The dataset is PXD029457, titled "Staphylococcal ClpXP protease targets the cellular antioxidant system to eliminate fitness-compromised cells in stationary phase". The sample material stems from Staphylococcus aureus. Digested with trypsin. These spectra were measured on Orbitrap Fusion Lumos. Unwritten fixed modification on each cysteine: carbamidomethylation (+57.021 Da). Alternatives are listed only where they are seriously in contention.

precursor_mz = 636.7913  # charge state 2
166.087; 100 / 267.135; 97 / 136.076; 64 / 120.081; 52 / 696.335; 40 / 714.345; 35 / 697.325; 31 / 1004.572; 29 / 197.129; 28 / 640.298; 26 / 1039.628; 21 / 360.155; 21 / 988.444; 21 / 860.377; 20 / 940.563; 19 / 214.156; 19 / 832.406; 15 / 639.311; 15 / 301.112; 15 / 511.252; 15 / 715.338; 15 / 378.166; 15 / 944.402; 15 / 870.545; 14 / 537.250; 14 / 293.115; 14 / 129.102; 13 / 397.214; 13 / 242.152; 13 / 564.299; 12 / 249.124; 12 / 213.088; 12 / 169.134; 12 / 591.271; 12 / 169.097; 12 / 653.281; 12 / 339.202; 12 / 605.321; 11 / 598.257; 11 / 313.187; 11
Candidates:
  QLATNEGYETF (confidence 99%)
Molecular formula: C56H81N13O21
Theoretical neutral mass: 1271.5670 Da
Mass error: +0.8 ppm
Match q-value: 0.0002
From protein: Glucose-6-phosphate isomerase (pgi, P64194)
Taxon: Staphylococcus aureus
Measured neutral mass: 1271.568 Da
Stretches of unproven order: Q1-L2, T4-G7, Y8-E9
Labelled peaks: 166.087 [y1], 267.135 [y2], 242.152 [b2], 313.187 [b3], 714.345 [b7], 249.124 [y2-H2O], 378.166 [y3-H2O], 598.257 [y5-H2O], 397.214 [b4-NH3], 511.252 [b5-NH3], 639.311 [b6-H2O], 640.298 [b6-NH3], 696.335 [b7-H2O], 860.377 [b8-NH3], 988.444 [b9-H2O], 214.156 [a2], 293.115 [YE internal], 120.081 [immonium F], 136.076 [immonium Y]